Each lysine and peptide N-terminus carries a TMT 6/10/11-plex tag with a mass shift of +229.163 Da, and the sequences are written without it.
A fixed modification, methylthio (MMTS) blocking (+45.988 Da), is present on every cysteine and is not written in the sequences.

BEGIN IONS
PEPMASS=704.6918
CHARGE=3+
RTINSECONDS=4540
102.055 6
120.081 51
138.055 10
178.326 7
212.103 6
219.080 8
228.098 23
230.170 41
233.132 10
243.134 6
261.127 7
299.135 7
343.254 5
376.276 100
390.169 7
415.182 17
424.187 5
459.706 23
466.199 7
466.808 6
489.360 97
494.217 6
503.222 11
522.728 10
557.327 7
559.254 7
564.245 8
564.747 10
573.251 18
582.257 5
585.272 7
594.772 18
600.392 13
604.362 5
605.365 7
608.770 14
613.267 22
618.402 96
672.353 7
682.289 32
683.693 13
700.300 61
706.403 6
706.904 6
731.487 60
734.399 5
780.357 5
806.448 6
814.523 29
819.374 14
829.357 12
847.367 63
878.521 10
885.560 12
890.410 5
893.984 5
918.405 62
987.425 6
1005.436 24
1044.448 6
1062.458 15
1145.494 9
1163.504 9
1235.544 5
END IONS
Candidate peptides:
  CSFSFASGTAM[Oxidation]LELK	firm
Modified residues: oxidation on M11 | Error: +1.4 ppm | Cleavages seen: 13 of 14 | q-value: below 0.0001 | Protein: Titin (Ttn, A2ASS6) | Location: 9280-9294 | Residues the ladder does not order: C1-S2
Peak identities:
y1: 376.276
y2: 489.360
y3: 618.402
b5: 847.367
b6: 918.405
b4: 700.300
y4: 731.487
F immonium: 120.081
cleaved tag: 230.170
b4-H2O: 682.289
y5-CH4SO: 814.523
b7: 1005.436
b3: 613.267
b8: 1062.458
a5: 819.374
y3-H2O: 600.392
b5-H2O: 829.357
y6-CH4SO: 885.560
int. M[Oxidation]L-CO: 233.132
y5: 878.521
b9: 1163.504
b9-H2O: 1145.494
int. AM[Oxidation]: 219.080
int. M[Oxidation]L: 261.127
b2: 466.199
int. M[Oxidation]LE: 390.169
a3: 585.272
b8-H2O: 1044.448
b7-H2O: 987.425
int. LE: 243.134
E immonium: 102.055
a6: 890.410

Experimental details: The material is from Mus musculus. Digestion was done with trypsin. Measured on Orbitrap Fusion Lumos.